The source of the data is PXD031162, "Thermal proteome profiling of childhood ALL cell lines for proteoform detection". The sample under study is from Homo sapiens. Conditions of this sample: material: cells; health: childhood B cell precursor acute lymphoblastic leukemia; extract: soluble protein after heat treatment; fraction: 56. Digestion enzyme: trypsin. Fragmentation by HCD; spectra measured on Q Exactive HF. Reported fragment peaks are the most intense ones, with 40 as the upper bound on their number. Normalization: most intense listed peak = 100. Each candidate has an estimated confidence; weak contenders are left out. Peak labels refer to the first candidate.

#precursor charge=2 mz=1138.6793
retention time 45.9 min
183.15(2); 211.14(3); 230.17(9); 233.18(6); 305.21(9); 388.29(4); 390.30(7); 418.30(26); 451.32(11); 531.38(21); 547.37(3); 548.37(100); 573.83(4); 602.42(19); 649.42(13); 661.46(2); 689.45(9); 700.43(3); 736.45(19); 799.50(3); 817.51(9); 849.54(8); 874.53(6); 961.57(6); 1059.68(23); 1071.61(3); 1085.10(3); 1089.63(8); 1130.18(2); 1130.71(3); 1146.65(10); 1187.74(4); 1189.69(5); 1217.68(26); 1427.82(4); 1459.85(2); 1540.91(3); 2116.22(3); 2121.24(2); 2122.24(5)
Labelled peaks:
183.15 → int(PL-CO)
211.14 → int(PL)
305.21 → intact tag
390.30 → a1+
418.30 → b1+
451.32 → y1+
531.38 → b2+
548.37 → y2+
602.42 → b3+
649.42 → y3+
661.46 → a4+
689.45 → b4+
736.45 → y4+
799.50 → b5-H2O+
817.51 → b5+
849.54 → y5+
874.53 → b6+
961.57 → b7+
1059.68 → y7+
1071.61 → b8-H2O+
1089.63 → b8+
1130.18 → precursor-NH3++
1130.71 → y8+
1146.65 → b9+
1187.74 → y9+
1189.69 → a10+
1217.68 → b10+
1427.82 → b12+
1459.85 → y12+
1540.91 → b13+
Shortlist:
#1 (+304.21)-LLASQGSQGAPLLSTPK(+304.21) [0.99]
Mods: a TMTpro tag on the N-terminus and a TMTpro tag on K17; Formula: C89[13C]14H176N22[15N]4O30; Monoisotopic mass: 2275.3397 Da; Precursor error: +1.9 ppm; Share of listed intensity explained: 90%; Bonds covered: 15 of 16; Protein: Kinesin-like protein KIF22 (KIF22, Q14807); Taxon: Homo sapiens; Observed mass: 2275.344 Da